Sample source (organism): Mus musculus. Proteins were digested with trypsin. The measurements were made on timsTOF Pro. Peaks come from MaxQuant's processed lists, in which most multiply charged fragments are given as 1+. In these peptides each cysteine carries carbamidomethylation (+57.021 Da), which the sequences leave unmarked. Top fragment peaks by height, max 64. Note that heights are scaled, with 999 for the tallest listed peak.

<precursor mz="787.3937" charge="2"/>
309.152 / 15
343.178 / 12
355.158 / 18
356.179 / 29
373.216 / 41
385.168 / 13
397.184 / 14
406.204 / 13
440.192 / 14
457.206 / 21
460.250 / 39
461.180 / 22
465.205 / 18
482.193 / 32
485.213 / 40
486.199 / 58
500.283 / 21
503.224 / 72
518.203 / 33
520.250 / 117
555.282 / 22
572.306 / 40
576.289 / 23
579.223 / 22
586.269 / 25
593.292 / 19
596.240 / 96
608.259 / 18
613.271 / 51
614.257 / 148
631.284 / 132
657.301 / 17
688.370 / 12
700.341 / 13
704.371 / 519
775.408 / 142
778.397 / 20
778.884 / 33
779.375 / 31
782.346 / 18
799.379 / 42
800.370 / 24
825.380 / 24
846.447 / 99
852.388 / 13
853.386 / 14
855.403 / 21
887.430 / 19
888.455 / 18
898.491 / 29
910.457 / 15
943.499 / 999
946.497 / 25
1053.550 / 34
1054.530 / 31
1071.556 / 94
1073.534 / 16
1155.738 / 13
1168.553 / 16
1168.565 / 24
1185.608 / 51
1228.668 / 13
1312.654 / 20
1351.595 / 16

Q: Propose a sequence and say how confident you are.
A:
#1 LGSMNQPAAPFSPTR (99%)

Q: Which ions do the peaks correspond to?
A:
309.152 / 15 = none
343.178 / 12 = none
355.158 / 18 = none
356.179 / 29 = none
373.216 / 41 = y3
385.168 / 13 = none
397.184 / 14 = none
406.204 / 13 = none
440.192 / 14 = none
457.206 / 21 = none
460.250 / 39 = y4
461.180 / 22 = int(SMNQ)
465.205 / 18 = none
482.193 / 32 = none
485.213 / 40 = b5-H2O
486.199 / 58 = b5-NH3
500.283 / 21 = none
503.224 / 72 = b5
518.203 / 33 = none
520.250 / 117 = none
555.282 / 22 = none
572.306 / 40 = none
576.289 / 23 = none
579.223 / 22 = none
586.269 / 25 = none
593.292 / 19 = none
596.240 / 96 = none
608.259 / 18 = none
613.271 / 51 = b6-H2O
614.257 / 148 = b6-NH3
631.284 / 132 = b6
657.301 / 17 = none
688.370 / 12 = none
700.341 / 13 = none
704.371 / 519 = y6
775.408 / 142 = y7
778.397 / 20 = none
778.884 / 33 = precursor-NH3^2
779.375 / 31 = none
782.346 / 18 = b8-NH3
799.379 / 42 = b8
800.370 / 24 = none
825.380 / 24 = none
846.447 / 99 = y8
852.388 / 13 = none
853.386 / 14 = b9-NH3
855.403 / 21 = none
887.430 / 19 = none
888.455 / 18 = none
898.491 / 29 = none
910.457 / 15 = none
943.499 / 999 = y9
946.497 / 25 = none
1053.550 / 34 = y10-H2O
1054.530 / 31 = y10-NH3
1071.556 / 94 = y10
1073.534 / 16 = none
1155.738 / 13 = none
1168.553 / 16 = none
1168.565 / 24 = y11-NH3
1185.608 / 51 = y11
1228.668 / 13 = none
1312.654 / 20 = none
1351.595 / 16 = none

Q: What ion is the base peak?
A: It is y9 at m/z 943.499: the last 9 residues (PAAPFSPTR), charge 1+.

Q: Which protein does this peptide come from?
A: Synaptopodin-2 (Synpo2, Q91YE8), residues 585 to 599.

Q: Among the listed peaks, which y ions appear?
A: y3, y4, y6, y7, y8, y9, y10 and y11.

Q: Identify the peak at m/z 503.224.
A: The annotation at m/z 503.224 is b5, which stands for the first 5 residues (LGSMN), charge 1+.